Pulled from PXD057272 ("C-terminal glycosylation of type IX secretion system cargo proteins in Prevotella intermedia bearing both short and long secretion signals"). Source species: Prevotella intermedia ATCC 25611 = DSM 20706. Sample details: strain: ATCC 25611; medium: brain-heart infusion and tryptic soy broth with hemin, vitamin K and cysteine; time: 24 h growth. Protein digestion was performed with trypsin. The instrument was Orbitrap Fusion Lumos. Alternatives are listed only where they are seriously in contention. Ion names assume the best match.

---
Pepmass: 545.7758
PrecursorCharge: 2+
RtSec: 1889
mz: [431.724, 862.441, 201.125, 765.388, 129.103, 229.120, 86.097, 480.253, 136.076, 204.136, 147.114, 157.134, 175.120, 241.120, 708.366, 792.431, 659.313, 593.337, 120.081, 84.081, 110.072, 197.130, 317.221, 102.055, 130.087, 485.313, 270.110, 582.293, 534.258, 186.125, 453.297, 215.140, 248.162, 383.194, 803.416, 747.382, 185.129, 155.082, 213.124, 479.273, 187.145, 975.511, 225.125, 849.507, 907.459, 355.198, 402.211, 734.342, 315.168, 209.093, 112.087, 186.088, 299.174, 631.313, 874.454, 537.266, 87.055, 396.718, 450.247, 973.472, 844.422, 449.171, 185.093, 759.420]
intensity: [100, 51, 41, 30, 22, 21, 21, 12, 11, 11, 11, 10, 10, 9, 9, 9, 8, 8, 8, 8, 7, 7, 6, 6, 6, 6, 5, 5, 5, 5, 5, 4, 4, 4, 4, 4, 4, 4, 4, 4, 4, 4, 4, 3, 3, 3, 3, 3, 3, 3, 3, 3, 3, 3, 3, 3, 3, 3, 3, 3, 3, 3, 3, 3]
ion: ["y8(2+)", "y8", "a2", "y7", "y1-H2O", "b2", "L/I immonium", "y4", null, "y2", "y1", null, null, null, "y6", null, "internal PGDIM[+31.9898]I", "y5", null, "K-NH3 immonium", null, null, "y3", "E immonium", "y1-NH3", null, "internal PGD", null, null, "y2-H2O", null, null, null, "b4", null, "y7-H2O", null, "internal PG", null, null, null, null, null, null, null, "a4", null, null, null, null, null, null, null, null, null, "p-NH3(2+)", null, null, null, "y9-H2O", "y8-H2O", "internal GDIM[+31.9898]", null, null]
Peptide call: VEPGDIM[+31.9898]IGK [highly likely]
Modified residues: dioxidation on M7
Theoretical neutral mass: 1089.5376 Da
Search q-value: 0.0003
Protein: DNA-directed RNA polymerase subunit beta (rpoB, A0A2D3LHQ5)
Location: 843-852
Taxon: Prevotella intermedia
Order not shown by the fragments: V1-E2